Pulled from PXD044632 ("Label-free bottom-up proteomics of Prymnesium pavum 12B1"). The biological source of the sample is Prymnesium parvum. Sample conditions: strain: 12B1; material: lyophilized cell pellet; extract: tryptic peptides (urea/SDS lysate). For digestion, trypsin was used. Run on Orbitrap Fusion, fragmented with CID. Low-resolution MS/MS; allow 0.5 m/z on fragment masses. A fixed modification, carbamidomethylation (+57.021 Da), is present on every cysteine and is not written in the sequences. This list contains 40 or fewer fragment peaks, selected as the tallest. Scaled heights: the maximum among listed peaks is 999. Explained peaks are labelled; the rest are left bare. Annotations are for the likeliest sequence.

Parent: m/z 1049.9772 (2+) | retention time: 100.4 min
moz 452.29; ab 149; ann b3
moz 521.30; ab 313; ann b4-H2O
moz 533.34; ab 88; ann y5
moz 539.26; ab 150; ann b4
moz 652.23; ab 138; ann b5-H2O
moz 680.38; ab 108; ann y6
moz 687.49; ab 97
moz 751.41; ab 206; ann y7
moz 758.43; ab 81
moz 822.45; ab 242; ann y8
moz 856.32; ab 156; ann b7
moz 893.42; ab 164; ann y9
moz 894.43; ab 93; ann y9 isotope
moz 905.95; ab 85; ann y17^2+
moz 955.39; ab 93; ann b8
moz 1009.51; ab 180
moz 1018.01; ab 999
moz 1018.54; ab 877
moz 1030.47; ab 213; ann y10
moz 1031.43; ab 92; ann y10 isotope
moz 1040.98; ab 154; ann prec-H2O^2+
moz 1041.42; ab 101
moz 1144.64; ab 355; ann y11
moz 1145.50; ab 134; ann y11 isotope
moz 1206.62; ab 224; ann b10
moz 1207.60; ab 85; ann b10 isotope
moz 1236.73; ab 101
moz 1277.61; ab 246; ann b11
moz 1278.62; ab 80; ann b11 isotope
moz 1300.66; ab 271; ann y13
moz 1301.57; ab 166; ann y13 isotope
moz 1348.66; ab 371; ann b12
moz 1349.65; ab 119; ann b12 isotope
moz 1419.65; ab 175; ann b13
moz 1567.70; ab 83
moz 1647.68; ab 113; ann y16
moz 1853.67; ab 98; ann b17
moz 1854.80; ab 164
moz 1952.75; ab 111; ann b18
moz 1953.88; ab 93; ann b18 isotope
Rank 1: [Formyl]-FLYSMEGVNHAAAM[Oxidation]TGEVK
Confidence: 90%
Mods: formylation on the N-terminus and oxidation on M14
Elemental formula: C91H139N23O30S2
Protein match: Ribulose bisphosphate carboxylase large chain (rbcL, Q9GFX2)
Organism: Prymnesium parvum